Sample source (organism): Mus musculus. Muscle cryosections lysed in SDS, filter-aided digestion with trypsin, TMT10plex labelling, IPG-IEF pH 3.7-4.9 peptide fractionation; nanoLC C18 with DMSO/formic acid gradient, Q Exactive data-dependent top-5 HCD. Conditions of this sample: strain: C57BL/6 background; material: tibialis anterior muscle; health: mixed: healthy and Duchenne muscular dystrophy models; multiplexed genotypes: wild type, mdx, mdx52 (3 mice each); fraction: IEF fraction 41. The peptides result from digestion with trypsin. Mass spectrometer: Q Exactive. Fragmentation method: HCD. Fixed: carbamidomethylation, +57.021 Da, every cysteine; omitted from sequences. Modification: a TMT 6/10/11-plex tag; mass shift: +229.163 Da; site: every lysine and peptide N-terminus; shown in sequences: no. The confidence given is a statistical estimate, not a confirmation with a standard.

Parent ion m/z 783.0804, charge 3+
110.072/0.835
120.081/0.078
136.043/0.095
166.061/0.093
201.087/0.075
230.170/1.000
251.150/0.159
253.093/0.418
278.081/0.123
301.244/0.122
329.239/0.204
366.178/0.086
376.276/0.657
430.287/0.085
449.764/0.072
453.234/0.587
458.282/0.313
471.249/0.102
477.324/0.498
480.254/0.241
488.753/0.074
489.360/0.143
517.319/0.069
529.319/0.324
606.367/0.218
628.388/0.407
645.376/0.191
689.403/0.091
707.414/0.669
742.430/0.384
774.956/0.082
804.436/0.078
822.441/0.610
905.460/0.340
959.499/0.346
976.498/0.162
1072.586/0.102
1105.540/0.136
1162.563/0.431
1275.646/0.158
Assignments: y(1) = 376.276, y(2) = 477.324, y(3) = 606.367, y(4) = 707.414, y(5) = 822.441, y(6) = 959.499, y(6)++ = 480.254, y(7) = 1072.586, b(1) = 329.239, b(2) = 458.282, b(3) = 529.319, b(4) = 628.388, b(5) = 742.430, b(6) = 905.460, b(7) = 976.498, b(8) = 1105.540, b(9) = 1162.563, b(10) = 1275.646, y(4)-H2O = 689.403, y(5)-H2O = 804.436, y(6)-H2O++ = 471.249, a(1) = 301.244, a(2) = 430.287, internal EA = 201.087, internal IH = 251.150, internal HD = 253.093, internal NM(diox) = 278.081, internal IHD = 366.178, imm(H) = 110.072, tag ion = 230.170
Shortlist:
- VEAVNM(diox)AEGIIHDTETK [90%]
PTMs: dioxidation on M6 | Molecular formula: C94[13C]8H169N23[15N]2O35S | Intensity explained: 86% | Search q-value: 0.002 | Taxon: Mus musculus